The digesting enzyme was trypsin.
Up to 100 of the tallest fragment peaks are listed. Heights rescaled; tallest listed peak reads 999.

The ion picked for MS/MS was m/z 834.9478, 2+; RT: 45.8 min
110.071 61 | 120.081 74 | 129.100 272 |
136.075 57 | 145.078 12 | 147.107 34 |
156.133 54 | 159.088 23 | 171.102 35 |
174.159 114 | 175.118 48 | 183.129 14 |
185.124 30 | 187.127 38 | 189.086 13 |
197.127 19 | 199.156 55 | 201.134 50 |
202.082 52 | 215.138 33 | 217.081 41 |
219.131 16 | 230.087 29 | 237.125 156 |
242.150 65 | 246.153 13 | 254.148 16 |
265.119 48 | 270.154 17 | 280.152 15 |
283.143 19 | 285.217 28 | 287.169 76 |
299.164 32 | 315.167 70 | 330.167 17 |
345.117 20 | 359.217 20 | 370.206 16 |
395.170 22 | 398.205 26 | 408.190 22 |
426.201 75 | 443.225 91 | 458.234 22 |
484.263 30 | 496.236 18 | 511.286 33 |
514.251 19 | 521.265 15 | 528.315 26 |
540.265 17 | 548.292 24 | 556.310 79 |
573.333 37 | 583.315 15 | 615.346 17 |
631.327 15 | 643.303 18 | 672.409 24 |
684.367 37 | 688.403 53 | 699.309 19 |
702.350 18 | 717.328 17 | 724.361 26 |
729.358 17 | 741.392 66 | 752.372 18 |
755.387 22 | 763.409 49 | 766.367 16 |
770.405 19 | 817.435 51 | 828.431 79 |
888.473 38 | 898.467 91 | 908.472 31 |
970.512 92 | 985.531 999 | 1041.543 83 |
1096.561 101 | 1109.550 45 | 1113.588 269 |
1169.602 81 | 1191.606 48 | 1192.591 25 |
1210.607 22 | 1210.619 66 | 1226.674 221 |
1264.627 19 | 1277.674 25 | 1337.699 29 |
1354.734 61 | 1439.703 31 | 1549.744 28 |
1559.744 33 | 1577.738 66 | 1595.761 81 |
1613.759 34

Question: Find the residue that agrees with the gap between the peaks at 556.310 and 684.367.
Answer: The peaks are 128.057 apart, matching glutamine (Q) with residue mass 128.059.

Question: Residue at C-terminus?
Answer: Arginine, written R.

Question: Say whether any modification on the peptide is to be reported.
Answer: The answer is no.

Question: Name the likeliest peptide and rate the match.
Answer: SGGLQLQPAEISEIAR (99%)

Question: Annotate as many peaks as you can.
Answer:
175.118 y1
189.086 internal SE-CO
202.082 b3
217.081 internal SE
242.150 internal LQ
246.153 y2
287.169 a4
315.167 b4
330.167 internal EIS
370.206 internal QLQ
426.201 b5-NH3
443.225 b5
484.263 y9-H2O++
528.315 a6
548.292 y10-H2O++
556.310 b6
684.367 b7
688.403 y6
763.409 b8-H2O
817.435 y7
888.473 y8
985.531 y9
1096.561 y10-NH3
1113.588 y10
1226.674 y11
1337.699 y12-NH3
1354.734 y12

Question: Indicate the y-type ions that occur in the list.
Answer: y1, y2, y6, y7, y8, y9, y10, y11 and y12.

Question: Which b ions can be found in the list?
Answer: b3, b4, b5, b6 and b7.